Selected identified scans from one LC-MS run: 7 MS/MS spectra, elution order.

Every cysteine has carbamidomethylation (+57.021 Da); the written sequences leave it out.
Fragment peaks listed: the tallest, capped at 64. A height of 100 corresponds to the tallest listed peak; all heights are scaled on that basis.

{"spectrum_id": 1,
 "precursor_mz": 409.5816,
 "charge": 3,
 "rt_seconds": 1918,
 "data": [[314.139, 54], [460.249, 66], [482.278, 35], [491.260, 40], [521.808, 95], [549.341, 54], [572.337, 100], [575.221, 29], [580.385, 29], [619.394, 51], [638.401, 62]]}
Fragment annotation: 491.26 = y4, 521.81 = y10(2+), 580.39 = b6, 619.39 = b7-H2O, 482.28 = b10-H2O(2+)
Putative IDs: {"AIKPLGGVNMVK": "90%"}

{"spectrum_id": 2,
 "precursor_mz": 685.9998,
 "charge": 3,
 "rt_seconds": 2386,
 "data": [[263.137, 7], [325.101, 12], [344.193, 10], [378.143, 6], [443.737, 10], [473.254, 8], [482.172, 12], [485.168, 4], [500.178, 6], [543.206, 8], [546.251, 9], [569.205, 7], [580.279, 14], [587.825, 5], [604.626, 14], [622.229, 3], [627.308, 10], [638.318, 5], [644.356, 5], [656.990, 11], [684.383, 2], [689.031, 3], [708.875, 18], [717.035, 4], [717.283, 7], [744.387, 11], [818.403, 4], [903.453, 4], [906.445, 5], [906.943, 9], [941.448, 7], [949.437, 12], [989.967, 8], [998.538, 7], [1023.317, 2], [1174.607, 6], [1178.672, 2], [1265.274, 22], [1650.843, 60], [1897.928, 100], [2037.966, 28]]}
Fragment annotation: 638.32 = y5, 903.45 = y7, 1174.61 = y10, 587.83 = y10(2+), 644.36 = y11(2+), 708.88 = y12(2+), 744.39 = y13(2+), 1650.84 = y14, 1897.93 = y16, 656.99 = y17(3+), 569.21 = b5, 344.19 = y3-H2O, 998.54 = y8-H2O, 622.23 = b6-H2O, 482.17 = internal-ASCY
Putative IDs: {"SASCYAELSAIHKFEQSK": "90%"}

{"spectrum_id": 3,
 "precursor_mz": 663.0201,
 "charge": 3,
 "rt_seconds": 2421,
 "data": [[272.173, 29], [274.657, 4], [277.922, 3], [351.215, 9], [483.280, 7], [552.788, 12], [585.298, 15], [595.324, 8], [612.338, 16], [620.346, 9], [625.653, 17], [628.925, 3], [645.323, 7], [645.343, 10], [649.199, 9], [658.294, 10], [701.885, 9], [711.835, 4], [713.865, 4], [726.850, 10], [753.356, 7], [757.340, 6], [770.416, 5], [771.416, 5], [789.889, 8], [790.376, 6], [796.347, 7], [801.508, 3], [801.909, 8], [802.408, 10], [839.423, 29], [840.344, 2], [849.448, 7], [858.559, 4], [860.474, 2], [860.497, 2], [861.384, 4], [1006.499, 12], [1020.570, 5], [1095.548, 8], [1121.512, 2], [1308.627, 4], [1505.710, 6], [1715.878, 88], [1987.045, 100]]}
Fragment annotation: 272.17 = y2, 585.30 = y5, 770.42 = y7, 1020.57 = y9, 789.89 = y13(2+), 839.42 = b7, 552.79 = b9(2+), 701.89 = b12(2+), 1715.88 = b15, 849.45 = b15-H2O(2+), 1987.05 = precursor
Putative IDs: {"IPVVWDEQHIGKTPDPR": "90%"}

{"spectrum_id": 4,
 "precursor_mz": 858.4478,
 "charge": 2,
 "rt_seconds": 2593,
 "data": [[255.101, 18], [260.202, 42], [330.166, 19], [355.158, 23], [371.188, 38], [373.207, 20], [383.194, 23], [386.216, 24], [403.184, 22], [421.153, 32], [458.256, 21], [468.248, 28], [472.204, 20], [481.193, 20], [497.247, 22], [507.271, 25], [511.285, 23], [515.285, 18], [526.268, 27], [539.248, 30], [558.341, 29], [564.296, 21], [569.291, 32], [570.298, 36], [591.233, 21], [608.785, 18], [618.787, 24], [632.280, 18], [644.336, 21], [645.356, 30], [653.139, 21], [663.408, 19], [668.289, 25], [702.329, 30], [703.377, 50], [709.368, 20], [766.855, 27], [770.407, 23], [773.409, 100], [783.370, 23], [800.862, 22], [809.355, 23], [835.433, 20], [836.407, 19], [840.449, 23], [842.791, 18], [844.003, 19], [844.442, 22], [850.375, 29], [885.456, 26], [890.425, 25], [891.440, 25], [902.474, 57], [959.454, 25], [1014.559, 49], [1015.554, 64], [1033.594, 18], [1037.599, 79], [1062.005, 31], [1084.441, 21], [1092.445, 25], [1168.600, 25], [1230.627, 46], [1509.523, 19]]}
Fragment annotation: 260.20 = y2, 645.36 = y6, 773.41 = y8, 1014.56 = y10, 1230.63 = y12, 702.33 = b7, 355.16 = b4-H2O, 468.25 = b5-H2O, 569.29 = b6-H2O, 330.17 = internal-LTD
Putative IDs: {"TEAALTDLQAGADAQLK": "90%"}

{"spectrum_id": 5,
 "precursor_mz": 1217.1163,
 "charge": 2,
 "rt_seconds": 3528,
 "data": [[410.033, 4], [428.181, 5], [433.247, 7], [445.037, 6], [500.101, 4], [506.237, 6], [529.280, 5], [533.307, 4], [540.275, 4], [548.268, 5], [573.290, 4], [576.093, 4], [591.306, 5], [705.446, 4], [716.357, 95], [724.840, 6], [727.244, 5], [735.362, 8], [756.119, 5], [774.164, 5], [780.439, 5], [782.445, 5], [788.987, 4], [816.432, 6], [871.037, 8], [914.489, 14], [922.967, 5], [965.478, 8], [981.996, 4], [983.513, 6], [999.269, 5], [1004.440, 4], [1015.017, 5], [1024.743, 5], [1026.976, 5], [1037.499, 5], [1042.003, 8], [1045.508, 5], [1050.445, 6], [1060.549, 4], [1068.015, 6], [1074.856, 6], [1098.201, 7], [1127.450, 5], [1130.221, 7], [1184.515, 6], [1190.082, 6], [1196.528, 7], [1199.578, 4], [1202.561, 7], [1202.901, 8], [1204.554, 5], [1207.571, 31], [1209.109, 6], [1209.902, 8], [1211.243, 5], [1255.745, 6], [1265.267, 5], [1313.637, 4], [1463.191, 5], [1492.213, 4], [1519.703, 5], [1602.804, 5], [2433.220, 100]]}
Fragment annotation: 433.25 = y4, 548.27 = y5, 716.36 = y7, 914.49 = y9, 965.48 = y20(2+), 1015.02 = y21(2+), 591.31 = b6, 735.36 = b8, 1519.70 = b16, 2433.22 = precursor
Putative IDs: {"VASFVSSGPDGSTLDVVVPADANTK": "90%"}

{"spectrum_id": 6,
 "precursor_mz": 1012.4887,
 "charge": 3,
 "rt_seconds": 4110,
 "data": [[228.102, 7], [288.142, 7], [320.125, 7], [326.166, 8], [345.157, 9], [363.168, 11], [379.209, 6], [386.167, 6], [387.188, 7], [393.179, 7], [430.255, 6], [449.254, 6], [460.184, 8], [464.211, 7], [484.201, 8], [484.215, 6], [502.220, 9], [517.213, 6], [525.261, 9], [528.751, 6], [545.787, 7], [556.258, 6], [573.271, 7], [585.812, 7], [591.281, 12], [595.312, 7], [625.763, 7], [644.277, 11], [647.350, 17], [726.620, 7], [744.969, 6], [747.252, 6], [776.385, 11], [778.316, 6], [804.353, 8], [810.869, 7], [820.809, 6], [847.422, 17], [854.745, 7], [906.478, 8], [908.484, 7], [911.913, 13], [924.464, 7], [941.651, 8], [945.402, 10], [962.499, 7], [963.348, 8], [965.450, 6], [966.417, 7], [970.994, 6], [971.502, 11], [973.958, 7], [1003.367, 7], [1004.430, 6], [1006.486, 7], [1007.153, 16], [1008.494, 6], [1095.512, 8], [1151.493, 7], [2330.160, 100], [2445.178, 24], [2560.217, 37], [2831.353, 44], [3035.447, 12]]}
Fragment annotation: 647.35 = y6, 776.39 = y7, 847.42 = y8, 906.48 = y17(2+), 970.99 = y18(2+), 2330.16 = y21, 2445.18 = y22, 2560.22 = y23, 2831.35 = y26, 363.17 = b4, 591.28 = b6, 966.42 = b9, 585.81 = y11-H2O(2+), 962.50 = y18-NH3(2+), 345.16 = b4-H2O, 573.27 = b6-H2O, 1006.49 = precursor-H2O(3+), 3035.45 = precursor, 387.19 = internal-TGID, 971.50 = y18(2+)+i
Putative IDs: {"GFTGIDDPYEEPLNAEVVLEAETADGKR": "90%"}

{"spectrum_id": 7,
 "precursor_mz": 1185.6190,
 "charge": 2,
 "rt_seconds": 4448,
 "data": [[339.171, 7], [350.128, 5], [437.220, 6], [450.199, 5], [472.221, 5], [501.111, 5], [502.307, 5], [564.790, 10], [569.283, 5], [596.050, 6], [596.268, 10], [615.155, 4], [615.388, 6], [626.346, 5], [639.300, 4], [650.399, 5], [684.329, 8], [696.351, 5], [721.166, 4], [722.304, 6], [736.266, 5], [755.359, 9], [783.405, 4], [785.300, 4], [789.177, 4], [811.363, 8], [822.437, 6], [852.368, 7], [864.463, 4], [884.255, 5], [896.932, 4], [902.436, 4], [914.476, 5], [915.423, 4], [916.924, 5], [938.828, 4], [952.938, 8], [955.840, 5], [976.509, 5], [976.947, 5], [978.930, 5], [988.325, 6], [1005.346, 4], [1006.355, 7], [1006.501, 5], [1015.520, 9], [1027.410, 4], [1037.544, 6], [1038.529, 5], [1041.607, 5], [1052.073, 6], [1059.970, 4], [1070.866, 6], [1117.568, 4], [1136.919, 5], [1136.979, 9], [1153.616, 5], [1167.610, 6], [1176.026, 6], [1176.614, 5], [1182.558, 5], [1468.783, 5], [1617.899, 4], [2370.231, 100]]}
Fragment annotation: 502.31 = y4, 615.39 = y5, 1041.61 = y9, 1468.78 = y13, 684.33 = b8, 755.36 = b9, 902.44 = b10, 1015.52 = b11, 1153.62 = y10-NH3, 596.27 = b7-NH3, 1176.61 = precursor-H2O(2+), 2370.23 = precursor
Putative IDs: {"GAGVDNVAAFIGQEPDTIINQLK": "90%"}

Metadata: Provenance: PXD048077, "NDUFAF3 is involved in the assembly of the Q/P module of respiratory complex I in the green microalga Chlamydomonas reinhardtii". Organism(s): Chlamydomonas reinhardtii. The study asks how mitochondrial complex I, including the ferredoxin bridge and carbonic anhydrase domain, is assembled in Chlamydomonas reinhardtii, focusing on the assembly factor NDUFAF3. Mitochondria from a strain with C-terminally 3xFLAG-tagged NDUFAF3 were used for anti-FLAG immunoprecipitations, compared with wild-type mitochondria. Protein G immunoprecipitations with or without TYKY antibodies were also run, and interacting proteins were identified by mass spectrometry. Sample details: material: purified mitochondria; extract: immunoprecipitation eluate. The digest was prepared with trypsin. These spectra were measured on Q Exactive.